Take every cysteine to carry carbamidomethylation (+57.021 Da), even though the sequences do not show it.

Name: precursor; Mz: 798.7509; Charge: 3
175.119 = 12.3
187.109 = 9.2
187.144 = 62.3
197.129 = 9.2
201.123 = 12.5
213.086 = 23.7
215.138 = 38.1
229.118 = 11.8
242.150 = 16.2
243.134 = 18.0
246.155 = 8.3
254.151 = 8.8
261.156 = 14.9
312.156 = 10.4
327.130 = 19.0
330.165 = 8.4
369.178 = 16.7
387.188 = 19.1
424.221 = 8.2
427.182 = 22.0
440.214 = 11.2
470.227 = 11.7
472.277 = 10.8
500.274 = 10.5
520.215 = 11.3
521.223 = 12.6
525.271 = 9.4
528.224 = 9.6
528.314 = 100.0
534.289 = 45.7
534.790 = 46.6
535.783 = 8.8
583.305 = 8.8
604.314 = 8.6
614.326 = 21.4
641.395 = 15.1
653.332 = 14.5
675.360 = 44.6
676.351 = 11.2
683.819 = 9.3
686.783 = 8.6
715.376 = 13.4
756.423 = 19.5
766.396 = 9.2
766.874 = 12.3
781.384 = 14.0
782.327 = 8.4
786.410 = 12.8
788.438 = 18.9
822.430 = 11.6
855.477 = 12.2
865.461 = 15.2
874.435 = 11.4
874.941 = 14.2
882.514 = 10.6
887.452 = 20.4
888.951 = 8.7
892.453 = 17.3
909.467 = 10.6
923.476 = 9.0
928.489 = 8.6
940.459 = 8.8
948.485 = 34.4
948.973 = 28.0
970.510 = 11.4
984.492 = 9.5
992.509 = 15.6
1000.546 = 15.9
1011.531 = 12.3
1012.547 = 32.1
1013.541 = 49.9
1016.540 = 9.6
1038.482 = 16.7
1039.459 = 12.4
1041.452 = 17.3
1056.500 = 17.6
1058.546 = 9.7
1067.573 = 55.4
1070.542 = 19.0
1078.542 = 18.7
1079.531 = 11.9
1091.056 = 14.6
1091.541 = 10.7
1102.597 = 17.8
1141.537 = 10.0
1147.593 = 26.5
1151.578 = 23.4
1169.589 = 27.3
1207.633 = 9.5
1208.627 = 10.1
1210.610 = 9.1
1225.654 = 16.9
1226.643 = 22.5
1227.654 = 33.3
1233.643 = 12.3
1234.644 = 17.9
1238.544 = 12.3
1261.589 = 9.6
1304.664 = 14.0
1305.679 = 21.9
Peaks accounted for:
528.314: y6
1067.573: y11
534.790: y11++ isotope
534.289: y11++
215.138: a2
1227.654: b13 isotope
1169.589: b12
1151.578: b12-H2O
1226.643: b13
427.182: int PDVD
756.423: y8
387.188: b4
1070.542: b11
243.134: b2
1225.654: y13
369.178: b4-H2O
641.395: y7
261.156: y3
855.477: y9
970.510: y10
472.277: a5
500.274: b5
312.156: int PDV
1208.627: b13-H2O
1207.633: y13-H2O
187.109: y2-NH3
923.476: b10-H2O
583.305: b6-H2O
888.951: y19-NH3++
604.314: y13-H2O++
What it could be:
- IEGSITGPSVEVGTPDVDIPGLGGK [very high, 98%]
Theoretical neutral mass: 2393.2326 Da
Mass error: -0.7 ppm
Matched intensity: 38%
Bond coverage: 13 of 24
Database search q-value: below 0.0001
Precursor neutral mass: 2393.231 Da
Order not shown by the fragments: I1-E2, G3-S4, T6-E11, P20-L22, G23-K25

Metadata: Sample from Cricetulus griseus. Sample details: strain: CHO-K1 (monoclonal antibody producing); material: cells; medium: SFM-II; treatment: 37 °C (no shift). Protease used: trypsin. MS instrument: Orbitrap Eclipse | fragmentation: HCD.